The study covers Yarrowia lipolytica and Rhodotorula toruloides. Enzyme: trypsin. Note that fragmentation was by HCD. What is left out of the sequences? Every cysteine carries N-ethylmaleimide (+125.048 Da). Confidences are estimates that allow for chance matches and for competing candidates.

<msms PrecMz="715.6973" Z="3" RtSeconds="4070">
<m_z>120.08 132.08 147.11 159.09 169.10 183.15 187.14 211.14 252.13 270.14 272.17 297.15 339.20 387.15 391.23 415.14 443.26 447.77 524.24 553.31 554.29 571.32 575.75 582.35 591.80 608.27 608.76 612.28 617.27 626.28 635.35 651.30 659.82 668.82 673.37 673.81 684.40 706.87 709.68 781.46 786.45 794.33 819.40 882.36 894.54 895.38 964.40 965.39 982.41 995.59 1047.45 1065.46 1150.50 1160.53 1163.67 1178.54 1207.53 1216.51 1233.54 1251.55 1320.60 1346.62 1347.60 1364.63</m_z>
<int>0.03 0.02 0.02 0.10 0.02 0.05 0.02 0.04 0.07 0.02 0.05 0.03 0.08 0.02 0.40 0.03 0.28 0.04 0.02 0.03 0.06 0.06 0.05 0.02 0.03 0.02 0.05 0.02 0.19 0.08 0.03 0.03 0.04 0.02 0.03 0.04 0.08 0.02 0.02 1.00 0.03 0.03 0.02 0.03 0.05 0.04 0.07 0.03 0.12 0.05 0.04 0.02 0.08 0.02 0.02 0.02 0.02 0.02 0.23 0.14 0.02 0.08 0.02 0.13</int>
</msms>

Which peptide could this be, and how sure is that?
WCLEHTSPATLPLQPAQK (prob. 99%)

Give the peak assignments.
y1+: 147.11
W immonium: 159.09
int PA: 169.10
int LP-CO: 183.15
int LP: 211.14
int PAT-H2O: 252.13
int PAT: 270.14
int QPA: 297.15
int PLQ: 339.20
a2+: 387.15
y7++: 391.23
b2+: 415.14
y4+: 443.26
y8++: 447.77
y5-NH3+: 554.29
y5+: 571.32
b9++: 575.75
y11++: 582.35
b10-H2O++: 617.27
b10++: 626.28
int PLQPAQ: 635.35
b11-H2O++: 673.81
y6+: 684.40
y7+: 781.46
b5+: 794.33
y8+: 894.54
b6+: 895.38
b7-H2O+: 964.40
b7+: 982.41
y9+: 995.59
b9+: 1150.50
y11+: 1163.67
b10-H2O+: 1233.54
b10+: 1251.55
b11-H2O+: 1346.62
b11+: 1364.63

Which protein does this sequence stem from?
Zn(2)-C6 fungal-type domain-containing protein (AAT19DRAFT_13257, A0A2T0AE02, Rhodotorula toruloides), residues 441 to 458 (other genes whose proteins hold it: 1).

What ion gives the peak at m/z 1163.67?
mz=1163.67; ion=y11+; description=the last 11 residues (PATLPLQPAQK), charge 1+

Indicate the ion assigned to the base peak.
The peak at m/z 781.46 is y7+: the last 7 residues (PLQPAQK), charge 1+.